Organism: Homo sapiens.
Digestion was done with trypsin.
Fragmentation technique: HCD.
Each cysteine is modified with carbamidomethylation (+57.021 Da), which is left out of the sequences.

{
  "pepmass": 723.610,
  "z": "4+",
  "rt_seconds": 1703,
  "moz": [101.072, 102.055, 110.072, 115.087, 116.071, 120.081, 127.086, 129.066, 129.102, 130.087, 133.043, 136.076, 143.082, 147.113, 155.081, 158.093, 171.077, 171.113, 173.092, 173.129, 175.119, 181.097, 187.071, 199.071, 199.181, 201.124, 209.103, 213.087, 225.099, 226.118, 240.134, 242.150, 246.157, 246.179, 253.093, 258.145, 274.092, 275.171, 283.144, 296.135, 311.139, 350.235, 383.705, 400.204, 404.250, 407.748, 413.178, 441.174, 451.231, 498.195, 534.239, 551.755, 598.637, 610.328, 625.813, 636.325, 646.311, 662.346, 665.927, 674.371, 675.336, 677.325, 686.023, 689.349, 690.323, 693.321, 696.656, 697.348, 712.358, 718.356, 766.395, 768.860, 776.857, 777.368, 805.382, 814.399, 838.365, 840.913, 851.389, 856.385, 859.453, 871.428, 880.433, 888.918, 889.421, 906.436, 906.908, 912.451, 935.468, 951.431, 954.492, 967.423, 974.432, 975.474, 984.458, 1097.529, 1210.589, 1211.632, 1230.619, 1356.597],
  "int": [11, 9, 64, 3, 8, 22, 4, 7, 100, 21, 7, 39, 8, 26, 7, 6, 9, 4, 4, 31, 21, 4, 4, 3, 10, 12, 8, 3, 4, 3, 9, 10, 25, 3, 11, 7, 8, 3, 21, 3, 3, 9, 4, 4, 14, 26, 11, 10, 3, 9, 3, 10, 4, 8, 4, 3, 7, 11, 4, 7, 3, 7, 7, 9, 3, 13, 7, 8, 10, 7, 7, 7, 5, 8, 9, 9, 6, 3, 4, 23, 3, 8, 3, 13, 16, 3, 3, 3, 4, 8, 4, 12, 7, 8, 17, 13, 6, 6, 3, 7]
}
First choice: STDHGPQN(+0.98)HKAHLEKLLQYCETGVK, low; else STDHGPQNHKAHLEKLLQYCETGVK selected as M+1, very low; else STDHGPQ(+0.98)NHKAHLEKLLQYCETGVK, very low
Species: Homo sapiens
Measured neutral mass: 2890.411 Da
Fragment annotation under the best match: imm. Q = 101.072, imm. E = 102.055, imm. H = 110.072, y1-H2O = 129.102, y1-NH3 = 130.087, imm. C(cam) = 133.043, imm. Y = 136.076, y1 = 147.113, b2-H2O = 171.077, y2 = 246.179, y5-H2O++ = 258.145, y4 = 404.250, a4 = 413.178, b4 = 441.174, AHLE internal = 451.231, b5 = 498.195, y6 = 693.321, y19+++ = 766.395, b14++ = 777.368, y7 = 856.385, y14++ = 859.453, y24+++ = 935.468, b17++ = 954.492, y8-NH3 = 967.423, y8 = 984.458, y9 = 1097.529